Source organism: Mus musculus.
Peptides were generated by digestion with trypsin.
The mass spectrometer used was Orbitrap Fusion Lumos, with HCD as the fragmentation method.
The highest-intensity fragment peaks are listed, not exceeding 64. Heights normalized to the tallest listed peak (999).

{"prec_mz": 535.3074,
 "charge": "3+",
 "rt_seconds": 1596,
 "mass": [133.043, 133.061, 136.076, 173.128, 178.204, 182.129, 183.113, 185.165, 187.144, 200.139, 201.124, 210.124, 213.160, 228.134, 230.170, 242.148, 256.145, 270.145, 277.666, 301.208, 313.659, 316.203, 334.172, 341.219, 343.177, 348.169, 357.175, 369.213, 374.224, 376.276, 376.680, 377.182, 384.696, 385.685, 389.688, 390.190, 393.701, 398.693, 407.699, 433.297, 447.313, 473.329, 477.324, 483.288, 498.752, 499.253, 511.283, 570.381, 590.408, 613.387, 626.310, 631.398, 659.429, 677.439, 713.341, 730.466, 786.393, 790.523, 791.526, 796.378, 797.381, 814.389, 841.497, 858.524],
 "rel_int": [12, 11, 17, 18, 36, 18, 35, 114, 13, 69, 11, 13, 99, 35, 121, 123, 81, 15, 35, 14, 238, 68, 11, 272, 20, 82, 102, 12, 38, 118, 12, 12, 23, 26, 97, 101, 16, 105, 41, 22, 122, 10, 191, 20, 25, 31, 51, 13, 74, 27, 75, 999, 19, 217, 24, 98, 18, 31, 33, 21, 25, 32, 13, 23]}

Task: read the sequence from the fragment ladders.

With m/z 535.3074 and charge 3+, the precursor has a neutral mass of 1602.900 Da.

y ladder, read from the C-terminal end, beginning with water plus a proton (19.018):
y1 376.276: +357.258 = K(+229.16)
y2 477.324: +101.048 = T
y3 590.408: +113.084 = L/I
y4 677.439: +87.031 = S
y5 790.523: +113.084 = L/I
Taking the last y ion from MH+ leaves 813.38 = residues left unassigned

b fragments, read from the N-terminus, starting with one proton (1.007):
b2 374.224: +373.217 = tentatively G + S, after taking off the terminal +229.16, order unknown
b3 511.283: +137.059 = H
b4 626.310: +115.027 = D
b5 713.341: +87.031 = S
b6 814.389: +101.048 = T

That gives {373.217}HDSTLSLTK(+229.16); these steps do not settle the rest. L is written for L/I.

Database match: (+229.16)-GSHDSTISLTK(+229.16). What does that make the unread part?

(+229.16)-GS accounts for the 373.217 gap (calc. 373.216).
Peptide mass: 1602.898 Da (calculated).

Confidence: confident
Peak annotations:
mz,ion
230.17,intact tag
256.15,b3^2
313.66,b4^2
348.17,b5-18^2
357.18,b5^2
374.22,b2
376.28,y1
398.69,b6-18^2
407.70,b6^2
477.32,y2
483.29,a3
498.75,b8-18^2
499.25,b8-18^2 iso1
511.28,b3
590.41,y3
626.31,b4
659.43,y4-18
677.44,y4
713.34,b5
786.39,a6
790.52,y5
796.38,b6-18
814.39,b6